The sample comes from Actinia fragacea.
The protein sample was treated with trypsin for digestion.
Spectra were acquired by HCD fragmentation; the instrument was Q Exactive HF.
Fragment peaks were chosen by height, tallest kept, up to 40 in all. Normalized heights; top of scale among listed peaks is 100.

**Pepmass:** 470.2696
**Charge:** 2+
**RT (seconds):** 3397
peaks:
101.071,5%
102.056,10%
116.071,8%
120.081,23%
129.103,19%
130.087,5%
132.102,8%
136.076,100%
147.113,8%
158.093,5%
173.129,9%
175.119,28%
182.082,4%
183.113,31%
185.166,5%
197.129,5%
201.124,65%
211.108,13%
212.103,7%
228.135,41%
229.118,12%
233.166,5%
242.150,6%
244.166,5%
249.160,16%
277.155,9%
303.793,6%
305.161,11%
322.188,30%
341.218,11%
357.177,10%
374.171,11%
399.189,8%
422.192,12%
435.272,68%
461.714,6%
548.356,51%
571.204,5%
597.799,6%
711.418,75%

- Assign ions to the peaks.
  y(1) +R (175.119), y(2) +F (322.188), y(3) +L (435.272), y(4) +L (548.356), y(5) +Y (711.418), b(2) +EV (229.118), y(1)-NH3 (158.093), y(2)-NH3 (305.161), b(2)-H2O (211.108), b(3)-H2O (374.171), a(1) (102.056), a(2) (201.124), int. YL-CO (249.160), int. YL (277.155), imm(F) (120.081), imm(Y) (136.076)

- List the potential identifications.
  {"EVYLLFR": "good"}